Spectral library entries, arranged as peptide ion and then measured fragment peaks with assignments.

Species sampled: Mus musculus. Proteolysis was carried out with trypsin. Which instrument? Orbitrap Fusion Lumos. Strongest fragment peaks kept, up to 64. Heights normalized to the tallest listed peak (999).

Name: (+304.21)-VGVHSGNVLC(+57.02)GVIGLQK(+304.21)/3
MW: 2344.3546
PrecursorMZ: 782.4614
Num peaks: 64
110.072 489 immonium H
120.081 43
136.077 70
175.121 56
230.172 202
305.216 156 tag ion
317.130 65 int C(+57.02)GV
323.225 87
349.222 215 b4 2+
359.206 73
376.291 48 a1
383.732 43 b5-H2O 2+
388.293 83
392.737 131 b5 2+
404.287 150 b1
412.245 123 b6-H2O 2+
418.302 44
421.248 129 b6 2+
451.322 407 y1
455.760 113
461.309 122 b2
464.273 251
469.266 59 b7-H2O 2+
478.270 999 b7 2+
504.801 84
505.295 94
513.806 428
527.804 659 b8 2+
532.383 72 a3
550.392 66
560.376 394 b3
561.839 40
562.357 122 y2-NH3
570.353 53
579.381 210 y2
584.346 202 b9 2+
616.439 36
618.859 35
647.368 77
663.475 52
664.365 86 b10 2+
669.441 56 a4
692.465 93 y3
692.874 142 b11 2+
693.362 84
697.437 176 b4
717.486 47
728.414 37
728.918 40
732.460 43 y4-NH3
742.907 38
749.487 374 y4
776.560 45
780.388 73
784.464 49 b5
862.576 196 y5
875.632 42
955.536 97 b7
1018.659 43 y7
1054.603 49 b8
1167.692 53 b9
1178.705 36 y8
1407.771 50
1408.772 112
Probability: 99%

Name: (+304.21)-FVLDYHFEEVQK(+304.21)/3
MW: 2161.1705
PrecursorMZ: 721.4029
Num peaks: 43
110.072 999 immonium H
120.081 121 immonium F
136.076 205 immonium Y
143.034 24
155.163 68
166.062 27
175.120 39
229.122 30
230.171 147
257.141 66 int HF-CO
273.135 46 int YH-CO
284.103 39
285.135 40 int HF
301.131 90 int YH
305.217 82 tag ion
388.289 36
434.257 46
448.202 34 int YHF
451.324 177 y1
452.281 145 b1
526.302 79
537.832 24
540.299 64 b6 2+
551.353 154 b2
561.368 44 y2-H2O
562.360 45 y2-NH3
579.383 148 y2
664.437 70 b3
678.332 45
678.451 88 y3
707.337 27
742.879 43 b9 2+
778.462 35
779.464 739 b4
807.491 78 y4
900.402 59
914.534 83 a5
936.533 89 y5
942.526 353 b5
962.032 28
1004.037 32
1079.580 36 b6
1083.605 76 y6
Probability: 99%

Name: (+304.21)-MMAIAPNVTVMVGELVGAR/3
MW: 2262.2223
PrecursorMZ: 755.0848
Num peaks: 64
104.053 33 immonium M
115.087 23
155.118 23
158.092 44 y1-NH3
167.082 56
173.129 53 int VT-CO
175.120 133 y1
184.109 74 int PN-CO
186.124 32
201.125 57 int VT
203.122 63 int VM-CO
212.104 599 int PN
230.171 33
231.118 34 int VM
246.157 23 y2
266.151 60
272.162 37
283.141 34 int APN
283.178 78
286.150 66 y3-NH3
297.158 39
300.156 65 int GEL
303.179 91 y3
305.215 22 tag ion
311.173 160 int PNV
319.672 24
376.213 28
377.183 101
385.220 41 y4-NH3
394.210 272
399.227 43 int VGEL
402.248 57 y4
408.263 32 a1
411.733 29
412.223 54 int PNVT
417.179 24 int MVGE
436.257 173 b1
465.248 29
515.332 109 y5
539.300 29 a2
566.815 27
567.298 279 b2
610.341 79 a3
637.330 25
638.335 801 b3
644.376 70 y6
701.396 428 y7
723.425 89 a4
750.425 39
751.419 667 b4
794.460 34 a5
800.465 271 y8
821.452 34
822.457 999 b5
931.507 433 y9
933.502 39
1030.577 202 y10
1032.565 24
1033.552 65 b7
1087.606 24
1131.624 252 y11
1230.693 48 y12
1344.716 32
1441.792 44 y14
Probability: 99%

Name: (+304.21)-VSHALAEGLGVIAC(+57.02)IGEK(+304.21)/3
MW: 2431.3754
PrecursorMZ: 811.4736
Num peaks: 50
110.072 160 immonium H
175.119 59
213.089 58
219.702 53
230.173 108
230.430 54
246.129 67
258.111 71 int AEG
287.137 65
300.696 106
305.214 94 tag ion
305.686 80 b3-H2O 2+
314.692 450 b3 2+
341.524 57
349.714 63
350.211 950 b4 2+
392.756 89
406.754 564 b5 2+
442.273 496 b6 2+
451.320 307 y1
491.319 137 b2
492.798 60
506.794 443 b7 2+
526.290 84
535.304 999 b8 2+
569.354 59
577.851 90
591.848 257 b9 2+
620.357 808 b10 2+
627.803 60
628.380 185 b3
637.387 742 y3
640.883 61
646.885 61
655.895 98
684.357 90
699.412 319 b4
719.363 76
740.387 145
740.737 70
750.472 199 y4
778.078 96
797.441 231
883.548 81
910.502 125 y5
981.541 228 y6
982.559 68
1012.586 122 b7
1094.627 112 y7
1239.696 68 b10
Probability: 90%